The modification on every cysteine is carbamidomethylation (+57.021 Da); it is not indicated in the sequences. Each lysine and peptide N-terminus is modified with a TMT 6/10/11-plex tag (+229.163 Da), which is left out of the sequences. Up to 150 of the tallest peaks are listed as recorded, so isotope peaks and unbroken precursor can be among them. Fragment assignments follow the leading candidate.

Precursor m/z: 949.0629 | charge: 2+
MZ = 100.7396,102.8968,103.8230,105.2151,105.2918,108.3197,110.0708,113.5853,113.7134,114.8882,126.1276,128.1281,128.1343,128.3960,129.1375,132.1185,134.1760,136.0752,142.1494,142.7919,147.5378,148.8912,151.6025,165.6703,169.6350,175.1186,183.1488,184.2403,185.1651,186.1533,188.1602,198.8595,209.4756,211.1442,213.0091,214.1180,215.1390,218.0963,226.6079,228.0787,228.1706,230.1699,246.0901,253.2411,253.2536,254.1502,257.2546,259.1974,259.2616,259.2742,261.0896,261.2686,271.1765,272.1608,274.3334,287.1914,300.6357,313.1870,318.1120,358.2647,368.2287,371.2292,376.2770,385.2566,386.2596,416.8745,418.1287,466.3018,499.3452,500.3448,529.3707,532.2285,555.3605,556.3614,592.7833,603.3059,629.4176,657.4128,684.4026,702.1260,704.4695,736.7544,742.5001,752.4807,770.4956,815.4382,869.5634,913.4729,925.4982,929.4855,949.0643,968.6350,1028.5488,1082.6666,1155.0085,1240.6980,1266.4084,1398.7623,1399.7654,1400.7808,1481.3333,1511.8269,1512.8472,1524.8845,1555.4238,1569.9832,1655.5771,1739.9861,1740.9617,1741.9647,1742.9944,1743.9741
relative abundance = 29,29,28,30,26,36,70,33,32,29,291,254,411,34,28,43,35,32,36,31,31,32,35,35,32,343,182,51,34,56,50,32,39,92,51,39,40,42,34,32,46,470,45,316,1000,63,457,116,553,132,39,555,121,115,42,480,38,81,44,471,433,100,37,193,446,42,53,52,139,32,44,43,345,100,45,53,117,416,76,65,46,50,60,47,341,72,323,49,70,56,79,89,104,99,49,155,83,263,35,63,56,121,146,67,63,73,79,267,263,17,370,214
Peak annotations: y1 (175.1186), y3 (385.2566), y5 (555.3605), y6 (684.4026), y7 (815.4382), y8 (929.4855), y9 (1028.5488), y11 (1240.6980), y13 (1398.7623), b1 (287.1914), b2 (386.2596), b3 (499.3452), b5 (657.4128), b6 (770.4956), b7 (869.5634), b8 (968.6350), b9 (1082.6666), b13 (1512.8472), y2-NH3 (271.1765), y3-NH3 (368.2287), b6-H2O (752.4807), a1 (259.1974), a2 (358.2647), a5 (629.4176), a6 (742.5001), precursor++ (949.0643), int. IGT-H2O (254.1502), int. IGT (272.1608), int. VVN (313.1870), int. MEG (318.1120), int. VIGT (371.2292), intact tag (230.1699), reporter ion (126.1276), reporter ion (128.1281), reporter ion (128.1343), reporter ion (129.1375), b3 13C (500.3448), y5 13C (556.3614), y13 13C (1399.7654)
Proposed peptide: GVIGTIVVNMEGIPIR
Confidence in the match: confident
Modifications: only the fixed ones
Chemical formula: C82[13C]4H150N21[15N]O23S
Bond coverage: 12 of 15
Source protein: Dynein light chain roadblock (MGAL_10B074721, A0A8B6BRC4)
Observed mass: 1896.111 Da

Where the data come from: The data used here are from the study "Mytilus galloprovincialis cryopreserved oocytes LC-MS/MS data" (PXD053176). The sample originates from Mytilus galloprovincialis. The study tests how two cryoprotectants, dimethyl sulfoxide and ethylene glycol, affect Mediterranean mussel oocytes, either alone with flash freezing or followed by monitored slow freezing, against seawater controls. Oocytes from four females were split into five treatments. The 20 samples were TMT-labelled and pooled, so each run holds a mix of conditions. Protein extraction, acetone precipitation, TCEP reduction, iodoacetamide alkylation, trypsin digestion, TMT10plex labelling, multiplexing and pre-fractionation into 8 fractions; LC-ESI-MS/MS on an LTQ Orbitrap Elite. Recorded for this sample: material: oocytes; multiplexed conditions: seawater control, DMSO 1.5 M, ethylene glycol 1.5 M, each cryoprotectant with flash freezing or monitored slow freezing; fraction: 7. Digestion protease: trypsin. Acquired on LTQ Orbitrap Elite.